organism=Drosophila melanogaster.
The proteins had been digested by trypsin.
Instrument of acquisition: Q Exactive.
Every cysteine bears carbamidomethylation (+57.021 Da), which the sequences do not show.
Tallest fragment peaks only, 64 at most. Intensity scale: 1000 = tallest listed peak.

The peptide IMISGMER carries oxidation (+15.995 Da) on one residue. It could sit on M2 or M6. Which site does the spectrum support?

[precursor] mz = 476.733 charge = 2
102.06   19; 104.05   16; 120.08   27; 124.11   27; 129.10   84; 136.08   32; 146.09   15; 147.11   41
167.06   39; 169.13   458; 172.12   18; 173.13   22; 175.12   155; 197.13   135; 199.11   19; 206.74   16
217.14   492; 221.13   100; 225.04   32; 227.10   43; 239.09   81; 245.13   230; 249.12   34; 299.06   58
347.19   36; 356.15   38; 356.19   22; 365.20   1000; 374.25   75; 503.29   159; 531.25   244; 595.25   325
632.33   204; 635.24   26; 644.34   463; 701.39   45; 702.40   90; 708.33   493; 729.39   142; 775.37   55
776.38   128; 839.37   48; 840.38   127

The evidence from b2 at 245.13, y5 at 595.25 and y6 at 708.33 fits M6 and not M2. The position is M6, as in IMISGM(+15.99)ER.

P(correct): 0.95
Peak labels:
m/z 175.12: y1
m/z 595.25: y5
m/z 708.33: y6
m/z 839.37: y7
m/z 245.13: b2
m/z 531.25: y5-CH4SO
m/z 644.34: y6-CH4SO
m/z 775.37: y7-CH4SO
m/z 217.14: a2
m/z 102.06: Imm-E
m/z 104.05: Imm-M